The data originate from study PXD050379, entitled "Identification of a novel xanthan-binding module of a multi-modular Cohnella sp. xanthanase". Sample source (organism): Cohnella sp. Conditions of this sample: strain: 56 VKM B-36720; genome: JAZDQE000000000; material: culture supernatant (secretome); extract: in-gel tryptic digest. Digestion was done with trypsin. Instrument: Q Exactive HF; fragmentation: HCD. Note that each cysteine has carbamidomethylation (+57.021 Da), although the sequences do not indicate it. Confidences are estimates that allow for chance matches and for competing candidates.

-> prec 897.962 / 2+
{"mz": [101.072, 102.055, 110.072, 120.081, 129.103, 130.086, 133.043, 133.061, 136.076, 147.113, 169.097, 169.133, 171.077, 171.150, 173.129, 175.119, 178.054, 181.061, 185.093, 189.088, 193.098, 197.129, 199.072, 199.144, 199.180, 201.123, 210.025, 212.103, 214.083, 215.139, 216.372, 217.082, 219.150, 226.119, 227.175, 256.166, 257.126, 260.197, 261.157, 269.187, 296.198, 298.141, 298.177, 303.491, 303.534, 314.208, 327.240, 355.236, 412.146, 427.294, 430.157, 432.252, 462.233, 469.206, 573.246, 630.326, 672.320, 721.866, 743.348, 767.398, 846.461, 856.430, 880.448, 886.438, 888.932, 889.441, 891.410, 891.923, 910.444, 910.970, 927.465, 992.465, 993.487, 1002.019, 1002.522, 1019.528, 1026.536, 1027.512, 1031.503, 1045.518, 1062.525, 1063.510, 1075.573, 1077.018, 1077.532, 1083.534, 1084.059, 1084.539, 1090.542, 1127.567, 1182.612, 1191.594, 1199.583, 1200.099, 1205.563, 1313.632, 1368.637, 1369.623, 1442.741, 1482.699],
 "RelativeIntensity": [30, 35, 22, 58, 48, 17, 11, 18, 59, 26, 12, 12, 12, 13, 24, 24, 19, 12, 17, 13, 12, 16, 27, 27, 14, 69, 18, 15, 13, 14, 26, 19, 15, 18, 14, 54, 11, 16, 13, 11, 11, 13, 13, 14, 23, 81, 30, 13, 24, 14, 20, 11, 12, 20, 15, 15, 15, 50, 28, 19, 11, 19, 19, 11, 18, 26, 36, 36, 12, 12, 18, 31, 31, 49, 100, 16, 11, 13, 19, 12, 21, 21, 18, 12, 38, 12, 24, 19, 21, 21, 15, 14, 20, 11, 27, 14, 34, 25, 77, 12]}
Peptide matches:
1. SLLLYDYALAVCEHK (near certain)
Calculated mass: 1793.9022 Da
Measured neutral mass: 1793.909 Da
Residues whose order the peaks leave open: S1-L2, C12-H14
Matched peaks: 102.055 (imm. E); 110.072 (imm. H); 129.103 (y1-H2O); 130.086 (y1-NH3); 133.043 (imm. C(cam)); 136.076 (imm. Y); 147.113 (y1); 173.129 (a2); 201.123 (b2); 256.166 (int(ALA)); 296.198 (b3-H2O); 314.208 (b3); 355.236 (int(ALAV)); 427.294 (b4); 573.246 (y4); 672.320 (y5); 743.348 (y6); 856.430 (y7); 889.441 (prec-NH3 2+); 910.444 (y8-NH3); 927.465 (y8); 1090.542 (y9); 1205.563 (y10); 1368.637 (y11)